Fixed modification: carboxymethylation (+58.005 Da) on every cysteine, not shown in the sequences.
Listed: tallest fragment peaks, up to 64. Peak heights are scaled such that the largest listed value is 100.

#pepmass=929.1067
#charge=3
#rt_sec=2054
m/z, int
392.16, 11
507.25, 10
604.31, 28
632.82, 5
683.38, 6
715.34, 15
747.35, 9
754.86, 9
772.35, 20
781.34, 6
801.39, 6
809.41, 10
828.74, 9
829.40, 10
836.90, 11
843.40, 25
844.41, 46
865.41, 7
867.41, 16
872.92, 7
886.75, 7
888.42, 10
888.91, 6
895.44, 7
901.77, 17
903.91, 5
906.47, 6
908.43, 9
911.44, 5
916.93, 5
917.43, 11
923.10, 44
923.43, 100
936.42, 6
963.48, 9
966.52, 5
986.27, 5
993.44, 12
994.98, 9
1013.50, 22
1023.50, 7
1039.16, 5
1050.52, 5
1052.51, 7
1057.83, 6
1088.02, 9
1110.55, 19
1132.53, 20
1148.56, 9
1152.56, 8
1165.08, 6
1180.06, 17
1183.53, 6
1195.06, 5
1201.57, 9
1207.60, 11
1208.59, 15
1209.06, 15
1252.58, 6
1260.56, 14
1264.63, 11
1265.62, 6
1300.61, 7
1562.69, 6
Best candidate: QGPSGPSGERGPP[Oxidation]GPM[Oxidation]GPPGLAGPP[Oxidation]GESGR
How sure: 0.35
Close rivals: QGPSGPSGERGPP[Oxidation]GP[Oxidation]MGPPGLAGPP[Oxidation]GESGR 0.30
Same sequence; the site is what is uncertain.
Matched peaks (best match): {"715.34": "y7", "772.35": "y8", "843.40": "y9", "1013.50": "y11", "507.25": "y11^2", "1110.55": "y12", "1207.60": "y13", "604.31": "y13^2", "1264.63": "y14", "632.82": "y14^2", "754.86": "y16^2", "888.42": "y19^2", "916.93": "y20^2", "994.98": "y21^2", "1088.02": "y23^2", "1180.06": "y25^2", "1208.59": "y26^2", "1300.61": "y28^2", "867.41": "y28^3", "908.43": "y20-NH3^2", "936.42": "b10-NH3", "993.44": "b11-NH3", "1260.56": "b14-NH3", "781.34": "b17-NH3^2", "1132.53": "b25-NH3^2", "923.10": "parent-H2O^3", "923.43": "parent-NH3^3", "917.43": "y20^2 13C"}

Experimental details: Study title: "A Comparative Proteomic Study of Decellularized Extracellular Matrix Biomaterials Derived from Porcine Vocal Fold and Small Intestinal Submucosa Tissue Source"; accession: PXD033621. This one is from Sus scrofa. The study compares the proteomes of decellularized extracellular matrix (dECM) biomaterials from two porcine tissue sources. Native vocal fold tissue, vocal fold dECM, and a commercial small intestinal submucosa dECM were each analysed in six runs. Experimental condition: material: vocal fold; treatment: native (not decellularized). Digestion of the proteins employed trypsin. For these measurements the instrument was Orbitrap Fusion.